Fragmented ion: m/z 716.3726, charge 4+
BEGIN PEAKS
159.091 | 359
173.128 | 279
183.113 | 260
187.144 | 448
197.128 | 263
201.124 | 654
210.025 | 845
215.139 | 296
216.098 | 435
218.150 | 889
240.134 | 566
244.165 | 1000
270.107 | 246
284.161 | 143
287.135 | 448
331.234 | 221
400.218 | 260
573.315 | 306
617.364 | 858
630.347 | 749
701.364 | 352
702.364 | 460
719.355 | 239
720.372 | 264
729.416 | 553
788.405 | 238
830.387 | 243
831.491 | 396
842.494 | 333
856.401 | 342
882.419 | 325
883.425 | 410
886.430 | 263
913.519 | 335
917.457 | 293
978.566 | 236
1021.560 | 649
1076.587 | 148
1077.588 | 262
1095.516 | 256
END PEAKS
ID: MEKPLAC[Carbamidomethyl]GEEVSITIQYAIVGETVPK
Estimated confidence: 0.90
Elemental formula: C126H208N30O41S2
Share of listed intensity explained: 23%
Observed mass: 2861.461 Da
Residues whose order the peaks leave open: M1-C7, G8-Q16, E22-V24, P25-K26
What each peak is: 244.17 y2, 573.32 y5, 630.35 y6, 729.42 y7, 842.49 y8, 913.52 y9, 1076.59 y10, 830.39 b7

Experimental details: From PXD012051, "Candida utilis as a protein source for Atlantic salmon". The sample under study is from Salmo salar. Sample conditions: material: blood plasma. Proteins were proteolysed with trypsin. Tandem mass spectra were obtained on Q Exactive.